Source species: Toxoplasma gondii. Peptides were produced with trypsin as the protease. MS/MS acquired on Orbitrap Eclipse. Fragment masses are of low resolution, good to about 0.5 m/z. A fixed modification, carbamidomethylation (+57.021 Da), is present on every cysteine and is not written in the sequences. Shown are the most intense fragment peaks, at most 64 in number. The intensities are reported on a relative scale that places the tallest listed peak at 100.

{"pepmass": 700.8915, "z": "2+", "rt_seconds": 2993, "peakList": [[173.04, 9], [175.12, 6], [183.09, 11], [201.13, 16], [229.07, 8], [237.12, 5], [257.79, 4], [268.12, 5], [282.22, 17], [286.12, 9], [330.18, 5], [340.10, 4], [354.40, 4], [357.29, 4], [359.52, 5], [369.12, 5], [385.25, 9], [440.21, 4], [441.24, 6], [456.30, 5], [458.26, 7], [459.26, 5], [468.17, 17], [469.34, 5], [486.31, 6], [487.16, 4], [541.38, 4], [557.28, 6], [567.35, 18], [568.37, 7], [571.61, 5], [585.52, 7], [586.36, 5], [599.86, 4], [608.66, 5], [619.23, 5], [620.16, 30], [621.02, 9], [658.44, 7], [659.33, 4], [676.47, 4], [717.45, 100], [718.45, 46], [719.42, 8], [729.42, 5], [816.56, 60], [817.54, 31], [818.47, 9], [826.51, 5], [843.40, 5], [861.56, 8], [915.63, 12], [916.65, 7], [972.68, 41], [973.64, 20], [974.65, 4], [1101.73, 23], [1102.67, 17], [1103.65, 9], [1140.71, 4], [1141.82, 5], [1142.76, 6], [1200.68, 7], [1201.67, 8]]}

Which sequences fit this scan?
1. VTVEGVVPTSASVR: 0.99

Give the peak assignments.
175.12	y1
183.09	b2-H2O
201.13	b2
282.22	b3-H2O
486.31	b5
567.35	b6-H2O
585.52	b6
717.45	y7
718.45	y7 13C
816.56	y8
817.54	y8 13C
915.63	y9
916.65	y9 13C
972.68	y10
973.64	y10 13C
1101.73	y11
1102.67	y11 13C
1200.68	y12

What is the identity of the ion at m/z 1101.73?
At m/z 1101.73 the ion is y11, which denotes the last 11 residues (EGVVPTSASVR), charge 1+.

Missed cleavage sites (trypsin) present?
It has none.